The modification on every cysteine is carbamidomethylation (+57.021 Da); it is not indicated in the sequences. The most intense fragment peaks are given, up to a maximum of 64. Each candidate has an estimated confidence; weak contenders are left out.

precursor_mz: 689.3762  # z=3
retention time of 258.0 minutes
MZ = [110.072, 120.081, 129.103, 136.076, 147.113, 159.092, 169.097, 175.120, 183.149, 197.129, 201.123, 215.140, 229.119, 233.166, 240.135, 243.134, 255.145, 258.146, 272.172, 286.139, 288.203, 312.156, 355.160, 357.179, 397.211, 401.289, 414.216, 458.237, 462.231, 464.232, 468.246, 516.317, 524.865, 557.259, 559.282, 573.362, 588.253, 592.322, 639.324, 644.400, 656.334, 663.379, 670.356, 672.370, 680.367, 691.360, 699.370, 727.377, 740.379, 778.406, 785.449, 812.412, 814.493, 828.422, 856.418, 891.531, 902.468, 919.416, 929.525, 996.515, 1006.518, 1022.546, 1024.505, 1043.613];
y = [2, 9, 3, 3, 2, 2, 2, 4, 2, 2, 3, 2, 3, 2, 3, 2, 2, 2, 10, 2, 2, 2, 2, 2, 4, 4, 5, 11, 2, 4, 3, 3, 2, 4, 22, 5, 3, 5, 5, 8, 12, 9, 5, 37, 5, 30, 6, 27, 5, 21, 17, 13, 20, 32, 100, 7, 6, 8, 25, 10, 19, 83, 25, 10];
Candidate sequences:
  RLEEAGAEPALDGLAAELLK (0.90)
Modified residues: none | Chemical formula: C90H152N24O31 | Calculated mass: 2065.1055 Da | Precursor mass error: +0.6 ppm | Matched intensity: 40% | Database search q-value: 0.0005 | Protein: Histone lysine demethylase JMJC1/KDM5D/JARID1D (BN1205_050720, B6KVK1) | Taxon: Toxoplasma gondii
Peaks accounted for:
y1: 147.113
y5: 573.362
y6: 644.400
y8: 814.493
y9: 929.525
b6: 656.334
b7: 727.377
b8: 856.418
b10: 1024.505
y1-H2O: 129.103
a8: 828.422
a10: 996.515
LDG internal: 286.139
GAEP internal: 355.160
ALDG internal: 357.179
PALD internal: 397.211

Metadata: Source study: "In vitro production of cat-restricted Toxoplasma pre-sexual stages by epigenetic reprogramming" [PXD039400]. Species in the dataset: Homo sapiens and Toxoplasma gondii RH. Digestion enzyme: trypsin. Spectra were acquired on Q Exactive HF.